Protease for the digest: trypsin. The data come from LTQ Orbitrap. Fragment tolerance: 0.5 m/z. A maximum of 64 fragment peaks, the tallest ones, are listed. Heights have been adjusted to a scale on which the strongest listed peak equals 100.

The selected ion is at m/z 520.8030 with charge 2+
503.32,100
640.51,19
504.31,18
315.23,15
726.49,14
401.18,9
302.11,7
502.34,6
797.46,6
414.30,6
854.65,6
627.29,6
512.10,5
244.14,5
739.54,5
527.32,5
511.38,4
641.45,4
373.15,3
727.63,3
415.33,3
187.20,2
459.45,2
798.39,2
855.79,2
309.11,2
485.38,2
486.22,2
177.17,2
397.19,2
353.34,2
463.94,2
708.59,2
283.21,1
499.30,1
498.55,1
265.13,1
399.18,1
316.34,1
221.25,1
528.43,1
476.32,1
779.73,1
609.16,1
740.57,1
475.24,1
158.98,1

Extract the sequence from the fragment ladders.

The precursor sits at m/z 520.8030 with charge 2+, so the neutral mass is 1039.591 Da.

From a start of water plus a proton (19.018), the y ions read from the C-terminal end:
y2 244.14: +225.12 = maybe K/Q + P; order not shown
y3 315.23: +71.09 = A
y4 414.30: +99.07 = V
y5 527.32: +113.02 = L/I
y6 640.51: +113.19 = L/I
y7 739.54: +99.03 = V
y8 854.65: +115.11 = D
Interval from the last y ion to the full peptide (MH+): 185.95 = maybe W, or A + D, or E + G, or S + V; order not shown

b series (read from the N-terminus; start 1.007, a proton):
b(n) 187.20: +186.19 = maybe W, or A + D, or E + G, or S + V; order not shown
b(n) 302.11: +114.91 = D
b(n) 401.18: +99.07 = V
b(n) 627.29: +226.11 = maybe E + P, or L/I + L/I; order not shown
b(n) 726.49: +99.20 = V
b(n) 797.46: +70.97 = A
Last b -> MH+ - H2O (whole peptide): 225.13 = maybe K/Q + P; order not shown

Sequence with mass gaps: <186.19>DVLLVA<225.12>. L = Leu or Ile.

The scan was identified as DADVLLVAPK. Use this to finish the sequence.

- DA: calculated 186.064, observed 186.19
- PK: calculated 225.148, observed 225.12
Whole peptide: calculated 1039.591 Da, measured 1039.591.

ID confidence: confident, 99%
Ions assigned: b2+ at 187.20; y2+ at 244.14; b3+ at 302.11; y3+ at 315.23; a4+ at 373.15; b4+ at 401.18; y4+ at 414.30; y5+ at 527.32; y5+ 13C at 528.43; b6+ at 627.29; y6+ at 640.51; y6+ 13C at 641.45; b7+ at 726.49; b7+ 13C at 727.63; y7+ at 739.54; y7+ 13C at 740.57; b8+ at 797.46; b8+ 13C at 798.39; y8+ at 854.65; y8+ 13C at 855.79